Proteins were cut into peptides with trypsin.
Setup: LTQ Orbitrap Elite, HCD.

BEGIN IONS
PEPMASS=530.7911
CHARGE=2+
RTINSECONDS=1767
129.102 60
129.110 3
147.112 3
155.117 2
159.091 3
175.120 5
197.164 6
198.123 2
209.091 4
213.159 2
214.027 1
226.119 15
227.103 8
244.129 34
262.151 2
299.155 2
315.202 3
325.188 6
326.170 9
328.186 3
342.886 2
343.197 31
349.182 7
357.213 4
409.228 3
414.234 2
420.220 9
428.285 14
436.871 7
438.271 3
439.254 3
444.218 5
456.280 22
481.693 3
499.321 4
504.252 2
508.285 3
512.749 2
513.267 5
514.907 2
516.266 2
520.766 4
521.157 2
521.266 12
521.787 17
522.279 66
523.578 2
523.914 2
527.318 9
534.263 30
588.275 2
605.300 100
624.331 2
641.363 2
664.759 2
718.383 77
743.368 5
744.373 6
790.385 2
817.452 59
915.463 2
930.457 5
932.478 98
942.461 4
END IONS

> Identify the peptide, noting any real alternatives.
KDVIANASSR
Conf.: 99%

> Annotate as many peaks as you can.
m/z 175.120: y1
m/z 213.159: int VI
m/z 226.119: b2-H2O
m/z 227.103: b2-NH3
m/z 244.129: b2
m/z 262.151: y2
m/z 315.202: a3
m/z 325.188: b3-H2O
m/z 326.170: b3-NH3
m/z 328.186: int DVI
m/z 343.197: b3
m/z 349.182: y3
m/z 409.228: y8++
m/z 420.220: y4
m/z 428.285: a4
m/z 438.271: b4-H2O
m/z 439.254: b4-NH3
m/z 456.280: b4
m/z 499.321: a5
m/z 521.787: parent-H2O++
m/z 522.279: parent-NH3++
m/z 527.318: b5
m/z 534.263: y5
m/z 588.275: y6-NH3
m/z 605.300: y6
m/z 624.331: b6-NH3
m/z 641.363: b6
m/z 718.383: y7
m/z 817.452: y8
m/z 932.478: y9

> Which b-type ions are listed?
b2, b3, b4, b5 and b6.

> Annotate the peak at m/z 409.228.
m/z 409.228: y8++, the last 8 residues (VIANASSR), charge 2+.